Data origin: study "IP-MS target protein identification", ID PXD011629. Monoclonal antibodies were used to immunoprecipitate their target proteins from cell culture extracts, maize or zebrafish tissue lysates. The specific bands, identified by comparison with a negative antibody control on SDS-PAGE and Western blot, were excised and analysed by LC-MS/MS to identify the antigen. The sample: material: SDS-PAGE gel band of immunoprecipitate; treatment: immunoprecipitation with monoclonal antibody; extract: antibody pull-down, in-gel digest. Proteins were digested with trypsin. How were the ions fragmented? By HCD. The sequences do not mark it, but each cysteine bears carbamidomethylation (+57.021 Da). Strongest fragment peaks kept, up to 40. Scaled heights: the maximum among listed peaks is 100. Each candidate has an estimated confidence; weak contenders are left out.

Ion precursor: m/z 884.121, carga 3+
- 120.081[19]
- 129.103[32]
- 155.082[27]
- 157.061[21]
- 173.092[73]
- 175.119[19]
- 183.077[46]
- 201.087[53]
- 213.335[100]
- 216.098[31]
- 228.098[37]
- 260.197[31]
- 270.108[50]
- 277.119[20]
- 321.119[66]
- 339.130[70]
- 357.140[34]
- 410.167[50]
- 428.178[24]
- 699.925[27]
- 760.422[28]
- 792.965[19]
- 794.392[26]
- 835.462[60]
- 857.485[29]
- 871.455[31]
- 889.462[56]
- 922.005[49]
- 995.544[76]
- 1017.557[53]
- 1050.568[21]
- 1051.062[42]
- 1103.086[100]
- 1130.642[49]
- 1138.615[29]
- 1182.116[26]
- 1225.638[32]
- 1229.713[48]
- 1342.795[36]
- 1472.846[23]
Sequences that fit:
- EASSASQFEELEIVLKEKENELK (very strong)
Mods: none | Chemical formula: C115H188N28O43 | Theoretical neutral mass: 2649.3385 Da | Protein match: Kinectin (KTN1, Q86UP2) | Residues: 921-943 | Species: Homo sapiens | Precursor neutral mass: 2649.341 Da | Residues whose order the peaks leave open: E1-A2, S6-Q7, L11-E12, K18-E21, L22-K23
Annotation: 120.081 = immonium F, 129.103 = y1-H2O, 173.092 = a2, 183.077 = b2-H2O, 201.087 = b2, 216.098 = int SQ, 260.197 = y2, 270.108 = b3-H2O, 277.119 = int FE, 357.140 = b4-H2O, 428.178 = b5-H2O, 760.422 = y6, 792.965 = y13²⁺, 857.485 = y14²⁺, 871.455 = y7-H2O, 889.462 = y7, 922.005 = y15²⁺, 995.544 = y16²⁺, 1017.557 = y8, 1050.568 = y17-H2O²⁺, 1051.062 = y17-NH3²⁺, 1103.086 = y18²⁺, 1130.642 = y9, 1138.615 = y19²⁺, 1182.116 = y20²⁺, 1225.638 = y21²⁺, 1229.713 = y10, 1342.795 = y11